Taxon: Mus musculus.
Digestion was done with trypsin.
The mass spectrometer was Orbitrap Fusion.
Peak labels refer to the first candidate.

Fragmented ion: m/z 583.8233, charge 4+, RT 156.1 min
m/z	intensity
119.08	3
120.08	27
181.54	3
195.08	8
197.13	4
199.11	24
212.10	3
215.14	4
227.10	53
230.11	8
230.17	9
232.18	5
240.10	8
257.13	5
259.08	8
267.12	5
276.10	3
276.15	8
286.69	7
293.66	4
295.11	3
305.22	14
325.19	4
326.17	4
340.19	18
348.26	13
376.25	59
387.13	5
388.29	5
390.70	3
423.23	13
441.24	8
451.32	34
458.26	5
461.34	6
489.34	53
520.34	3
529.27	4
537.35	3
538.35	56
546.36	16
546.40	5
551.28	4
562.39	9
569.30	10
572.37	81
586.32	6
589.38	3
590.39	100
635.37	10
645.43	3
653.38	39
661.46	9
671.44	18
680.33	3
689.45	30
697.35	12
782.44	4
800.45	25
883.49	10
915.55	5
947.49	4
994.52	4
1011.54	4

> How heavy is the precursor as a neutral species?
2331.264 Da [(m/z − 1.00728) × 4].

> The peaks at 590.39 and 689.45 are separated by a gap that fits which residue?
The match is valine (V): gap 99.06, residue mass 99.07.

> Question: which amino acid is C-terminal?
That is lysine (K).

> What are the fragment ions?
451.32	y1+
538.35	y2+
653.38	y3+
800.45	y4+
947.49	y5+
376.25	b1+
489.34	b2+
590.39	b3+
689.45	b4+
915.55	b6+
520.34	y2-H2O+
635.37	y3-H2O+
782.44	y4-H2O+
883.49	y5-CH4SO+
1011.54	y6-CH4SO+
529.27	y6-H2O++
572.37	b3-H2O+
671.44	b4-H2O+
348.26	a1+
461.34	a2+
562.39	a3+
661.46	a4+
197.13	int(VP)
199.11	int(PE-CO)
212.10	int(TQ-H2O)
215.14	int(LT)
227.10	int(PE)
230.11	int(TQ)
257.13	int(QQ)
267.12	int(M[Oxidation]F-CO)
276.10	int(QM[Oxidation])
295.11	int(M[Oxidation]F)
326.17	int(VPE)
340.19	int(PEL)
441.24	int(PELT)
569.30	int(PELTQ)
697.35	int(PELTQQ)
120.08	imm. F
305.22	tag ion

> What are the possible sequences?
#1 [TMTpro]-ALTVPELTQQM[Oxidation]FDSK[TMTpro]	99%